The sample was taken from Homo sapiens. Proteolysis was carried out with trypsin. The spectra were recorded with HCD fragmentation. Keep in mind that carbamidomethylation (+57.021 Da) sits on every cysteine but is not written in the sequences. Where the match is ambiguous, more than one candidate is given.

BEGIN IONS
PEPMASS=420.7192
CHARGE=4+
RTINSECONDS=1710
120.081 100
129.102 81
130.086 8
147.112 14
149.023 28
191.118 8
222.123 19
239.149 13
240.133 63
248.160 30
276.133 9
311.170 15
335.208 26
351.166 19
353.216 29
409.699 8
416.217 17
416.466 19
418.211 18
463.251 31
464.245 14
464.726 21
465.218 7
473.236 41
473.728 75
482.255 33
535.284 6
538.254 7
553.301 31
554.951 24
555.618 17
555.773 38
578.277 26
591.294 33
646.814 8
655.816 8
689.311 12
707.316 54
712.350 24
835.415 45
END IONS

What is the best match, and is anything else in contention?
{"QKLEAFQKEDSQTK": "99%"}

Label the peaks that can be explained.
120.081 b2-H2O++, 129.102 y1-H2O, 130.086 y1-NH3, 147.112 y1, 239.149 b2-H2O, 240.133 b2-NH3, 248.160 y2, 276.133 internal FQ, 353.216 b3-NH3, 409.699 y7-NH3++, 416.217 precursor-H2O++++, 416.466 precursor-NH3++++, 418.211 y7++, 463.251 y4, 473.236 y8-H2O++, 473.728 y8-NH3++, 482.255 b4-NH3, 553.301 b5-NH3, 555.773 y9++, 578.277 y5, 591.294 y10++, 646.814 y11-H2O++, 655.816 y11++, 689.311 y6-H2O, 707.316 y6, 712.350 y12++, 835.415 y7

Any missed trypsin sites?
2, on the C-terminal side of K2 and K8.